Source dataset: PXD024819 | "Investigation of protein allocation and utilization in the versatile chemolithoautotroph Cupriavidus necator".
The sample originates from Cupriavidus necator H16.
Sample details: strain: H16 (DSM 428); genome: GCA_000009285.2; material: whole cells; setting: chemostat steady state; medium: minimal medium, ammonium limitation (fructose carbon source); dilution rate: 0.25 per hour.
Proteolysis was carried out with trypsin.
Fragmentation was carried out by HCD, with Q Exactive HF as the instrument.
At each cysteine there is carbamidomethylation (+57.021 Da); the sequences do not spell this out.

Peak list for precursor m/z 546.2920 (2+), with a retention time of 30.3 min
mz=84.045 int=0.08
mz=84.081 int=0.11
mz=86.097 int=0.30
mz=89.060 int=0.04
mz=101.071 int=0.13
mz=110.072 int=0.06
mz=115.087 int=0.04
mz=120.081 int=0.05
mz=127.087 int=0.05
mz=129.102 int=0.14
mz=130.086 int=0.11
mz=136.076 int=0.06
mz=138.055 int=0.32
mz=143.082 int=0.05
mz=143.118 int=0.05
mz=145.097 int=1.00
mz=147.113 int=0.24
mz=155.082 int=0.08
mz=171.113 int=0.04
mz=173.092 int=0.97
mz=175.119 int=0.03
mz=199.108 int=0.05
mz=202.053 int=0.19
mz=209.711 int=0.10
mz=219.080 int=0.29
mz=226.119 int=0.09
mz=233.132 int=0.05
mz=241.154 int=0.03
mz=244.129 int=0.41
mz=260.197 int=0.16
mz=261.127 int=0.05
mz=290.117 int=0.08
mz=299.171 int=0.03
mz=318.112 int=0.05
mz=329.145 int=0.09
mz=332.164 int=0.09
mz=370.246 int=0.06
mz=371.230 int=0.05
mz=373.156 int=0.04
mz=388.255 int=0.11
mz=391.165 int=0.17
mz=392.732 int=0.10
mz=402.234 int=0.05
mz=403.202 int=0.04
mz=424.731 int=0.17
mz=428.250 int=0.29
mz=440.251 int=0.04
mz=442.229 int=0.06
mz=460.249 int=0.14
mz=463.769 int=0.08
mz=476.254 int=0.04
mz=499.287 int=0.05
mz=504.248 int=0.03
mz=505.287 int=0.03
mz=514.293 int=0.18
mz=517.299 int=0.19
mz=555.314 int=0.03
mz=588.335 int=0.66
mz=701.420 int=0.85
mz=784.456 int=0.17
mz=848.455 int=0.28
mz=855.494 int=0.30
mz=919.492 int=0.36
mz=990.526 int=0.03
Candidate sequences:
1. TAAM(+15.99)LAEQLK (tentative, 50%)
2. TAAM(+15.99)LAEQIK (tentative, 50%)
Fragment ions for the first candidate: Imm-E-H2O (84.05), Imm-K-NH3 (84.08), Imm-L/I (86.10), Imm-Q (101.07), internal-AA-CO (115.09), y1-H2O (129.10), y1-NH3 (130.09), internal-AA (143.08), a2 (145.10), y1 (147.11), b2-H2O (155.08), b2 (173.09), internal-AM(+15.99) (219.08), b3-H2O (226.12), internal-M(+15.99)L-CO (233.13), b3 (244.13), y2 (260.20), internal-M(+15.99)L (261.13), internal-AAM(+15.99) (290.12), internal-AEQ (329.15), internal-AM(+15.99)L (332.16), y3-H2O (370.25), y3-NH3 (371.23), b4-H2O (373.16), y3 (388.26), b4 (391.17), y7-CH4SO++ (392.73), internal-AAM(+15.99)L (403.20), y7++ (424.73), y8-CH4SO++ (428.25), b5-CH4SO (440.25), internal-LAEQ (442.23), y8++ (460.25), a5 (476.25), y4-H2O (499.29), b5 (504.25), prec-CH4SO++ (514.29), y4 (517.30), y5 (588.34), y6 (701.42), y7-CH4SO (784.46), y7 (848.46), y8-CH4SO (855.49), y8 (919.49), y9 (990.53)